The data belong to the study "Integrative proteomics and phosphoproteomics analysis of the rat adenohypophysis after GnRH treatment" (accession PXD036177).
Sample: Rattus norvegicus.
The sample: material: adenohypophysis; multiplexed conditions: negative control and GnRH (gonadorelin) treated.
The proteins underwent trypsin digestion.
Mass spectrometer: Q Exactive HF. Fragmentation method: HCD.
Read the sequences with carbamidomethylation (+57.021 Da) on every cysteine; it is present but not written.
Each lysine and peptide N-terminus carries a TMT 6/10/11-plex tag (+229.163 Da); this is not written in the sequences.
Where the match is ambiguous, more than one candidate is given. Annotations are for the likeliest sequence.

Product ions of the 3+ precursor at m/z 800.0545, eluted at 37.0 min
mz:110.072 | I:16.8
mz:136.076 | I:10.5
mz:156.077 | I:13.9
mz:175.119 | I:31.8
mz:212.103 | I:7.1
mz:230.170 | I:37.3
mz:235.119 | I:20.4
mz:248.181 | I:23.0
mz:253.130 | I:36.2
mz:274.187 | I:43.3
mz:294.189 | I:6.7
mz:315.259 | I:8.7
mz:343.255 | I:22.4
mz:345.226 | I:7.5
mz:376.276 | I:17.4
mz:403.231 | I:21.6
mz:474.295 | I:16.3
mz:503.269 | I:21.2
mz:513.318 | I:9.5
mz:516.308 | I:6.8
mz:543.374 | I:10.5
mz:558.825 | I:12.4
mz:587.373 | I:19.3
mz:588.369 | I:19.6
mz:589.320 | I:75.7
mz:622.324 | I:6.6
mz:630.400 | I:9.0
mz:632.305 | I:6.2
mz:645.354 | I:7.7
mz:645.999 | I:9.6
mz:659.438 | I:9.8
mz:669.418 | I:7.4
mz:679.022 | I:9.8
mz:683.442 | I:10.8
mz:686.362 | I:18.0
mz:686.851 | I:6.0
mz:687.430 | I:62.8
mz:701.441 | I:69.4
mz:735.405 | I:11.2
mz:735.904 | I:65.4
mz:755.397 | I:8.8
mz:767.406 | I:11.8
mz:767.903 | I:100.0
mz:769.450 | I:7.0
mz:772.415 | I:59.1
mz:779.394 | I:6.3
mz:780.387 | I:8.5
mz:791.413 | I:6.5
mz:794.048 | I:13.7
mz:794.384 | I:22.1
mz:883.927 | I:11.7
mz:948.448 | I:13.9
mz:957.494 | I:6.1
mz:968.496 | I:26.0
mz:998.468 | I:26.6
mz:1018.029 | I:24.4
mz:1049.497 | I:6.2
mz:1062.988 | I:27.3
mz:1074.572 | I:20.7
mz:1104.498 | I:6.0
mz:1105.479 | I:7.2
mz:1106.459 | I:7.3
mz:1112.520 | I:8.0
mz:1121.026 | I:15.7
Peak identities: no assignments
Candidates, best first: not identified
Neutral mass: 2397.142 Da